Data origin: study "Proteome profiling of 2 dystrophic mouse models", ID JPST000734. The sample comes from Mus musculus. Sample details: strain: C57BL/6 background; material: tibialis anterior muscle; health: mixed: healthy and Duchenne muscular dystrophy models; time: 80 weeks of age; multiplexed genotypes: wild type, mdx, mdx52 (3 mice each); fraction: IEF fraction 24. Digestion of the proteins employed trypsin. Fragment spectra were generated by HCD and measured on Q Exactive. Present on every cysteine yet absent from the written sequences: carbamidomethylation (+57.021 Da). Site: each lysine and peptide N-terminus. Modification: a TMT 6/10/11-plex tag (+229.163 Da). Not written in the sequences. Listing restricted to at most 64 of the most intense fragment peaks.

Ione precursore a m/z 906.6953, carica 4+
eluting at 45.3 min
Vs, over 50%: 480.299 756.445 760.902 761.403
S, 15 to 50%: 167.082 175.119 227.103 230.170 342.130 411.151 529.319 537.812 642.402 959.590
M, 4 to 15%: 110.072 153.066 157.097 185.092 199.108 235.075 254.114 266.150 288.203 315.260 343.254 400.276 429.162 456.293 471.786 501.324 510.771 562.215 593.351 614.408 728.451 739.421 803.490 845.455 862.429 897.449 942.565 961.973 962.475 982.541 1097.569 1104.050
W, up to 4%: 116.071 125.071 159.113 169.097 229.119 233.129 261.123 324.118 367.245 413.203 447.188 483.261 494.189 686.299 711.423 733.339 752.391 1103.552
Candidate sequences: {"IGELNPEDSM[Oxidation]SPSVEASDPYADDPIRHPALR": "99%"}
Mass error: +3.0 ppm
Share of listed intensity explained: 90%
Backbone bonds with an ion: 17 of 30
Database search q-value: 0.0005
Precursor neutral mass: 3622.752 Da
Ion assignments:
imm H	110.072
SP-CO internal	157.097
SP-H2O internal	167.082
PA internal	169.097
y(1)	175.119
SP internal	185.092
PE-CO internal	199.108
PE internal	227.103
VE internal	229.119
whole tag	230.170
PY-CO internal	233.129
SM[Oxidation] internal	235.075
PY internal	261.123
y(2)	288.203
a(1)	315.260
PED-H2O internal	324.118
PED internal	342.130
b(1)	343.254
PIR internal	367.245
b(2)	400.276
PSVE internal	413.203
PEDS internal	429.162
DPYA internal	447.188
y(4)	456.293
y(8)-NH3++	471.786
y(8)++	480.299
a(3)	501.324
b(3)	529.319
y(9)++	537.812
PYADD internal	562.215
y(5)	593.351
a(4)	614.408
b(4)	642.402
a(5)	728.451
b(5)-NH3	739.421
y(13)-NH3++	752.391
b(5)	756.445
y(13)++	760.902
y(13)++ isotope	761.403
y(16)++	897.449
y(8)-NH3	942.565
y(8)	959.590
y(17)++	961.973
y(17)++ isotope	962.475
b(7)	982.541
b(8)	1097.569
y(20)++	1103.552
y(20)++ isotope	1104.050